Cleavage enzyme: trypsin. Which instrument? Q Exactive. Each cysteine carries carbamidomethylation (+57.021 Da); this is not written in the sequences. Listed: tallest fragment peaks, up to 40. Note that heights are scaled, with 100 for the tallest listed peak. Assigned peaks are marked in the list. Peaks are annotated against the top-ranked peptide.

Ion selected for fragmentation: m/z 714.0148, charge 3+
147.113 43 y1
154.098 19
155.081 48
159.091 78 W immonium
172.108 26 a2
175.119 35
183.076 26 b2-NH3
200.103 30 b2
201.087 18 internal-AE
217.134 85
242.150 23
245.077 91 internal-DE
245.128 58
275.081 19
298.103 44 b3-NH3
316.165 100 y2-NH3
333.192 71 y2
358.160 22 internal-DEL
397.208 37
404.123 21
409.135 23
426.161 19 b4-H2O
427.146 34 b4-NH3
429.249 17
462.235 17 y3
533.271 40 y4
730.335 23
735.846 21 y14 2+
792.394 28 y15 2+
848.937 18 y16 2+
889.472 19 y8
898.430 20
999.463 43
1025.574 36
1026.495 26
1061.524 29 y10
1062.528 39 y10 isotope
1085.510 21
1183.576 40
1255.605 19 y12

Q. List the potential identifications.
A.
1. QADELINTGHGDAATIAEWK - 0.99

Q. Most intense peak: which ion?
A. The peak at m/z 316.165 is assigned to y2-NH3, which represents the last 2 residues (WK), charge 1+ after loss of ammonia.